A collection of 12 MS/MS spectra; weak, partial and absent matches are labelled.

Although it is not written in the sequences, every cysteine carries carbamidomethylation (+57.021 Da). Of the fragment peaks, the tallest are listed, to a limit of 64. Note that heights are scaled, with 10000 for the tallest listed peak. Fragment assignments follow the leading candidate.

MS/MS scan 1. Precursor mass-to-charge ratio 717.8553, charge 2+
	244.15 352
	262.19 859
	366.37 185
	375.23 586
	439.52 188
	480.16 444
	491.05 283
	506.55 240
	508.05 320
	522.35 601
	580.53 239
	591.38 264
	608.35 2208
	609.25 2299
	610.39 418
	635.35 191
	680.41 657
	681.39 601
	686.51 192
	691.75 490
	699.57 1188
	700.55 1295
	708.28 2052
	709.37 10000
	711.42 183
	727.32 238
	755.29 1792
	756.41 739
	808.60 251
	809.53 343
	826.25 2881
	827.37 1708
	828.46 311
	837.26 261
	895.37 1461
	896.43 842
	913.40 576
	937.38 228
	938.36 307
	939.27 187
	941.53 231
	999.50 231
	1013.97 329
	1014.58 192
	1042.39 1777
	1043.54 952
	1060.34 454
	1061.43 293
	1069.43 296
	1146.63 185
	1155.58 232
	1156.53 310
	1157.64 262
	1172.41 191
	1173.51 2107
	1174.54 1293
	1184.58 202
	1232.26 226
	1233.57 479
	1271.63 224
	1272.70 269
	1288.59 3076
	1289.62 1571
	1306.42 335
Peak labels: nothing assigned
Peptide candidates: unassigned
Measured neutral mass: 1433.696 Da

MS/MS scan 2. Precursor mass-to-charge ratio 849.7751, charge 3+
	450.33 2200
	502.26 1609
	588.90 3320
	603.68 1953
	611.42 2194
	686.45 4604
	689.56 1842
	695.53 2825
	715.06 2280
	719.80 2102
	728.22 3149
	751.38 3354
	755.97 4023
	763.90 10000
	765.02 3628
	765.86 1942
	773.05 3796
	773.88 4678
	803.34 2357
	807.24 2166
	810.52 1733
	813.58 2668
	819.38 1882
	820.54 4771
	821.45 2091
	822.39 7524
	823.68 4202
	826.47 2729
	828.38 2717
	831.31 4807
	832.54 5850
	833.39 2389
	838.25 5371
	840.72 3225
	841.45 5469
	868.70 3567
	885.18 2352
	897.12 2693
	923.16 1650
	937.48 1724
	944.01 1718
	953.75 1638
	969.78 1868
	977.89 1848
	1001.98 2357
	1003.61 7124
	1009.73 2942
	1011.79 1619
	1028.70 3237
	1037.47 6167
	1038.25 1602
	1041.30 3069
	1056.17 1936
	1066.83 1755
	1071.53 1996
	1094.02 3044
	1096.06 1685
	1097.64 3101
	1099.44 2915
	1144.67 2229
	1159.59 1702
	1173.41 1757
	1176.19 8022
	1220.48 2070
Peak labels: nothing assigned
Peptide candidates: no reliable match
Measured neutral mass: 2546.303 Da

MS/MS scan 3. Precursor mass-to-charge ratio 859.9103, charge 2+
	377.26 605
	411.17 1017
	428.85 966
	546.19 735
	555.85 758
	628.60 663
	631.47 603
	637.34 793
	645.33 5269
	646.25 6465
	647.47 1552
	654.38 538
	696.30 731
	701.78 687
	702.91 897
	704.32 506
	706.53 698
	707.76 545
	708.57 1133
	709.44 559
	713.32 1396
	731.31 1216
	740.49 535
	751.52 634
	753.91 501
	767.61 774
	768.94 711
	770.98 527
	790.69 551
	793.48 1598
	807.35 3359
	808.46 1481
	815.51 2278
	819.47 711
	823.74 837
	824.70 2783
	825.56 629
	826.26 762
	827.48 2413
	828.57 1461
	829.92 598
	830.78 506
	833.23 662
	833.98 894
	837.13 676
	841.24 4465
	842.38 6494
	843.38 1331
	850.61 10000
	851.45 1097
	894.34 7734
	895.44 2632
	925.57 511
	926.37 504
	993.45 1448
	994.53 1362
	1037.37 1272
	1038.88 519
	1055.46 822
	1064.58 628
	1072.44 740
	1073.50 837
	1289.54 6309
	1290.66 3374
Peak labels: nothing assigned
Peptide candidates: no peptide assigned
Measured neutral mass: 1717.806 Da

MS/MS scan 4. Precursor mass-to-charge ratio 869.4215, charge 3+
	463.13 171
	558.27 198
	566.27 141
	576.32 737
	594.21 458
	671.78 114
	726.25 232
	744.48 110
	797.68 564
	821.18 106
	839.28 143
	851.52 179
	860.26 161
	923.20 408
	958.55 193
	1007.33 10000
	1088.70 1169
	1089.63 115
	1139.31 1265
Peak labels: nothing assigned
Peptide candidates: no confident match
Measured neutral mass: 2605.243 Da

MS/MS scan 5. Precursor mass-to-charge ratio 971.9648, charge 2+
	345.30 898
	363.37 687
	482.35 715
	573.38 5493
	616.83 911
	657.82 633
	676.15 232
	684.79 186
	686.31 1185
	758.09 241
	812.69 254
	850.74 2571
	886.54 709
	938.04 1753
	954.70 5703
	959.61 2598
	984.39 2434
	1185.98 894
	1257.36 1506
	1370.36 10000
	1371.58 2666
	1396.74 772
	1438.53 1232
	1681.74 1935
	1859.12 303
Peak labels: nothing assigned
Peptide candidates: unassigned
Measured neutral mass: 1941.915 Da

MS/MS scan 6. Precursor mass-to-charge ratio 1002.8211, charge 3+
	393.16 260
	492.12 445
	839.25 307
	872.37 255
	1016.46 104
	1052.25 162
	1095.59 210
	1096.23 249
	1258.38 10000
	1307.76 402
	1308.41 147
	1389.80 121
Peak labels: nothing assigned
Peptide candidates: no reliable match
Measured neutral mass: 3005.441 Da

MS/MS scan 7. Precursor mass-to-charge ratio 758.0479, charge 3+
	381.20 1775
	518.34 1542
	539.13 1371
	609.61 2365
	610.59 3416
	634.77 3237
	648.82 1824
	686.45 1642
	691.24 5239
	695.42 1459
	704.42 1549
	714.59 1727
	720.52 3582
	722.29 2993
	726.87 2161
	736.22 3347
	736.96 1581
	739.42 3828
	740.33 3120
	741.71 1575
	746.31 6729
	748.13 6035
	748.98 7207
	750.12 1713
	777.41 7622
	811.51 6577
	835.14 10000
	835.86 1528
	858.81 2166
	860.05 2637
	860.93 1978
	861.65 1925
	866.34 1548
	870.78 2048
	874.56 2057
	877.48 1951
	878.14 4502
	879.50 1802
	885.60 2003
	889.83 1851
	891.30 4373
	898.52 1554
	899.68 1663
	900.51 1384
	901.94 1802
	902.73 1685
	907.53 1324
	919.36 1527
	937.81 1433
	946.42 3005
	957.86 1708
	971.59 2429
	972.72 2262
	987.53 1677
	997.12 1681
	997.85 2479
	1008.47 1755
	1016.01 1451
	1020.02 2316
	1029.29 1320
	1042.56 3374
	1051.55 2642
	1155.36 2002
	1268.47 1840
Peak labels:
381.20,y3
720.52,y6
777.41,y7
891.30,y8
1016.01,y18²⁺
1051.55,y19²⁺
1008.47,b10
1268.47,b12
634.77,b12²⁺
691.24,b13²⁺
889.83,b17²⁺
946.42,b18²⁺
987.53,y9-NH3
739.42,b14-H2O²⁺
Peptide candidates:
  AVANETGAFFFLINGPEIMSK[Oxidation], 0.99
PTMs: oxidation on K21
Measured neutral mass: 2271.122 Da

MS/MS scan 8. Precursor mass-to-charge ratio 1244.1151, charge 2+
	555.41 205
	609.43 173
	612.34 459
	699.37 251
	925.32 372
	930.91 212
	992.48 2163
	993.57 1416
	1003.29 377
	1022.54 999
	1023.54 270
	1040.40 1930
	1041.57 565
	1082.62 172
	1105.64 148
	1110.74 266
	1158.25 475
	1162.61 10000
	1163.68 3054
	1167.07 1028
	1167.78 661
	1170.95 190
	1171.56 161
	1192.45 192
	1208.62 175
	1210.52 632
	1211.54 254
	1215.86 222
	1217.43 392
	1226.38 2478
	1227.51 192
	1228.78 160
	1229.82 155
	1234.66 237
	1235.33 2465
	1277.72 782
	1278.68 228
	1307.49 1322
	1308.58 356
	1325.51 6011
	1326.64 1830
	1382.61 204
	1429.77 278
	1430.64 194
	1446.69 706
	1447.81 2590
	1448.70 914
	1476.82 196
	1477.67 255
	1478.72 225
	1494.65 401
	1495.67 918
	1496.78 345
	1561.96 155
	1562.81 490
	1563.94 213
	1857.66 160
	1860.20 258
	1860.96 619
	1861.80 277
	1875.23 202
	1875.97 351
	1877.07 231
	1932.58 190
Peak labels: nothing assigned
Peptide candidates: none found
Measured neutral mass: 2486.216 Da

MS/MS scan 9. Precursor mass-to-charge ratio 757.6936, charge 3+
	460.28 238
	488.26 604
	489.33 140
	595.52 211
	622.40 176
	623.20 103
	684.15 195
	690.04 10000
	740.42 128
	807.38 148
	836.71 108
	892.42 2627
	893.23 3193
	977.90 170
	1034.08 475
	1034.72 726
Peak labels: nothing assigned
Peptide candidates: none found
Measured neutral mass: 2270.059 Da

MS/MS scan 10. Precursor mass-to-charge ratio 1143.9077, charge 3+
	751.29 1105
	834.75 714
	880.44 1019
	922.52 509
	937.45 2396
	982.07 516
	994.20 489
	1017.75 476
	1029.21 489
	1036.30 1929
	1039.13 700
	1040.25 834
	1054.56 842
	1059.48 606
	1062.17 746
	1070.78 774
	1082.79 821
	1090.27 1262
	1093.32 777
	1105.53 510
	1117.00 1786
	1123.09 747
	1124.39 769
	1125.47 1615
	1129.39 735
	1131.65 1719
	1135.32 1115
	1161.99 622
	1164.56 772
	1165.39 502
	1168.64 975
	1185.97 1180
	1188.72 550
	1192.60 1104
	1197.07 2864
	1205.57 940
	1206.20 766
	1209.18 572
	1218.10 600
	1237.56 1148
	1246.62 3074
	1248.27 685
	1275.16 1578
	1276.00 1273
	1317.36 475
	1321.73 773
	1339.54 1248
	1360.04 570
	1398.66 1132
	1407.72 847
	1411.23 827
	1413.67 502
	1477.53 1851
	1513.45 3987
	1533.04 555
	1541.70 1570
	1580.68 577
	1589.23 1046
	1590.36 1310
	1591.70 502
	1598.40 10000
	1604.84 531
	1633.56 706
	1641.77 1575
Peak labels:
751.29,y7
880.44,y8
937.45,y9
1093.32,y11
1164.56,y12
1398.66,y28²⁺
1168.64,b22²⁺
1246.62,b24²⁺
1275.16,b25²⁺
1339.54,b26²⁺
1477.53,b28²⁺
1513.45,b29²⁺
1541.70,b30²⁺
1598.40,b31²⁺
1641.77,b32²⁺
1237.56,b24-H2O²⁺
1589.23,b31-H2O²⁺
1036.30,y10 or b9
1197.07,y24²⁺ or b23²⁺
1165.39,y12 13C
Peptide candidates:
  DFIK[Oxidation]NMITGTSQADCAVLIVAAGVGEFEAGISK selected as M+1, 0.99
PTMs: oxidation on K4
Measured neutral mass: 3428.701 Da (M+1 peak)

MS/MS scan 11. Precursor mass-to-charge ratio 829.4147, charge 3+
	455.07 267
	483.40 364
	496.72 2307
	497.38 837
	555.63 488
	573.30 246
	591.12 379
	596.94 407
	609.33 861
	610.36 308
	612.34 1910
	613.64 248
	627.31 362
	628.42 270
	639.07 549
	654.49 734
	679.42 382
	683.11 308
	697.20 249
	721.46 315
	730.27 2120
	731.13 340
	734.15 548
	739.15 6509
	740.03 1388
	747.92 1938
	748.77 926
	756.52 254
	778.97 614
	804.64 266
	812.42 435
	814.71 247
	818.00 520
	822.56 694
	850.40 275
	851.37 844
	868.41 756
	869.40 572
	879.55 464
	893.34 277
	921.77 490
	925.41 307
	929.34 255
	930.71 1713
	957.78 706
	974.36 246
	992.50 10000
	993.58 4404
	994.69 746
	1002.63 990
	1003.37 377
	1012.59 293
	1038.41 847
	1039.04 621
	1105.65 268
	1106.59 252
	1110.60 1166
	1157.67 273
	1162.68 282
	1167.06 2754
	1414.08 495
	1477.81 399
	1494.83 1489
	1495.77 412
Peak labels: nothing assigned
Peptide candidates: none found
Measured neutral mass: 2485.222 Da

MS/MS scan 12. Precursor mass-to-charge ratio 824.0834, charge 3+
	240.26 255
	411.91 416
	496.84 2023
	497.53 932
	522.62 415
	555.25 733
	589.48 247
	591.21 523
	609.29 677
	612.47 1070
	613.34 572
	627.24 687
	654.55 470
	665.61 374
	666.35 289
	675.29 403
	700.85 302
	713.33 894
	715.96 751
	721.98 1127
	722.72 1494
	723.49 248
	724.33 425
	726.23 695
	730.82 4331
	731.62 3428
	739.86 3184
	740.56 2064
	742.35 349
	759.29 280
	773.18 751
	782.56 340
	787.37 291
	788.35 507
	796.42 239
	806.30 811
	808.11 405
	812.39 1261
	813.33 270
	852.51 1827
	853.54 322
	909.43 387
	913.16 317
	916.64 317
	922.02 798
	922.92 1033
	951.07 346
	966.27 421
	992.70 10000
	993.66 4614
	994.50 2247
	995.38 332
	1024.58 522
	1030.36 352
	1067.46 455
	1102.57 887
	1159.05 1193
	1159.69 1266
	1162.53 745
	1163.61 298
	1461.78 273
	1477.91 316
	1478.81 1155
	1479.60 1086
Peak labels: nothing assigned
Peptide candidates: unassigned
Measured neutral mass: 2469.228 Da

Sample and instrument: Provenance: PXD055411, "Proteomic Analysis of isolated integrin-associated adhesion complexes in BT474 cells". Biological source: Homo sapiens. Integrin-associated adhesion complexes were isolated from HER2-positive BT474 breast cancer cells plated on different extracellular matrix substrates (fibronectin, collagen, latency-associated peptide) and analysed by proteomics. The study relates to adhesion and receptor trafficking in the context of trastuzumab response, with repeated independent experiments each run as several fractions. The spectra were recorded on LTQ FT. Fragment tolerance: 0.5 m/z.